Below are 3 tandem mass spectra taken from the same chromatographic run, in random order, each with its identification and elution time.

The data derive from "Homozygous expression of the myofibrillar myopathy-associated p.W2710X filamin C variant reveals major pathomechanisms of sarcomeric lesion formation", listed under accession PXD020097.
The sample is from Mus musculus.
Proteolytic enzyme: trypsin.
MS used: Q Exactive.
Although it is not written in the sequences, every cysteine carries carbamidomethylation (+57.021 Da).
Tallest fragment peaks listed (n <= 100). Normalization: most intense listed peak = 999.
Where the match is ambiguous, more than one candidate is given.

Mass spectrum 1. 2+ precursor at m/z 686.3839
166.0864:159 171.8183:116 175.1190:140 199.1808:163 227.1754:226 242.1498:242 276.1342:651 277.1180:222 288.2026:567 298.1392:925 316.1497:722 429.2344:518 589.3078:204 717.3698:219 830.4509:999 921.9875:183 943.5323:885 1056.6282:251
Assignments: 175.12 -> y1 +R, 288.20 -> y2 +I, 589.31 -> y4 +WN(deam), 717.37 -> y5 +Q, 830.45 -> y6 +I, 943.53 -> y7 +I, 1056.63 -> y8 +L, 316.15 -> b3 +DSL, 429.23 -> b4 +L, 298.14 -> b3-H2O, 199.18 -> int. LL-CO, 227.18 -> int. LL, 242.15 -> int. IQ
Leading candidate: DSLLIIQWN(deam)IR, probability 99%
Recorded at 96.3 min

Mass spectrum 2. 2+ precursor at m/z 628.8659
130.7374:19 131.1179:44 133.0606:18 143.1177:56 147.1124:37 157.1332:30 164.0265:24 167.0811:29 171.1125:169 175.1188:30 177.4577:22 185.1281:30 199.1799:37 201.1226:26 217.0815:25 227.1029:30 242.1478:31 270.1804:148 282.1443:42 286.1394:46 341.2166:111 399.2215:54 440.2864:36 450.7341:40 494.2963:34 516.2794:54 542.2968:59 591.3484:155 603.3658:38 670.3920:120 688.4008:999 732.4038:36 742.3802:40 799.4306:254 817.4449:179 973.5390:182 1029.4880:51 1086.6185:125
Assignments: 147.11 -> y1 +K, 494.30 -> y4 +SFI, 591.35 -> y5 +P, 688.40 -> y6 +P, 817.44 -> y7 +E, 973.54 -> y8 +K(fo), 1086.62 -> y9 +L, 171.11 -> b2 +VA, 440.29 -> b4 +LK(fo), 670.39 -> y6-H2O, 799.43 -> y7-H2O, 143.12 -> a2, 157.13 -> int. AL-CO, 185.13 -> int. AL, 227.10 -> int. EP, 270.18 -> int. LK(fo), 282.14 -> int. PPS, 286.14 -> int. K(fo)E, 341.22 -> int. ALK(fo), 399.22 -> int. LK(fo)E, 542.30 -> int. PPSFI
Leading candidate: VALK(fo)EPPSFIK, probability 90%
Recorded at 63.4 min

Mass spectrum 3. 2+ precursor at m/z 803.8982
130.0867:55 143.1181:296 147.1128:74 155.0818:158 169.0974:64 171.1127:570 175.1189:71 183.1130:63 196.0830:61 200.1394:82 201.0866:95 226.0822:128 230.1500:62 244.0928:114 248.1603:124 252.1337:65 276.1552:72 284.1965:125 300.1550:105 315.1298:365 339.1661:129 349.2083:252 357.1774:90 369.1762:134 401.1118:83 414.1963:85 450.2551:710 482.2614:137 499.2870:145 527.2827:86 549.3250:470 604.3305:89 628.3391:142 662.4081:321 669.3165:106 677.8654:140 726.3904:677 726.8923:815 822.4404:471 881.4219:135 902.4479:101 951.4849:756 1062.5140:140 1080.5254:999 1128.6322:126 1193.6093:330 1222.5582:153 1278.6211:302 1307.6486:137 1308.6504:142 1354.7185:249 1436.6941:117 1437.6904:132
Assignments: 147.11 -> y1 +K, 248.16 -> y2 +T, 349.21 -> y3 +T, 450.26 -> y4 +T, 549.33 -> y5 +V, 662.41 -> y6 +I, 822.44 -> y7 +C, 951.48 -> y8 +E, 1080.53 -> y9 +E, 1193.61 -> y10 +L, 1307.65 -> y11 +N, 1436.69 -> y12 +E, 171.11 -> b2 +VA, 300.16 -> b3 +E, 414.20 -> b4 +N, 527.28 -> b5 +L, 130.09 -> y1-NH3, 230.15 -> y2-H2O, 1062.51 -> y9-H2O, 143.12 -> a2, 499.29 -> a5, 201.09 -> int. AE, 226.08 -> int. EN-H2O, 244.09 -> int. EN, 315.13 -> int. AEN, 339.17 -> int. ENL-H2O, 357.18 -> int. ENL, 1308.65 -> y11 13C, 1437.69 -> y12 13C
Leading candidate: VAENLEECIVTTTK, probability 90%
Recorded at 55.0 min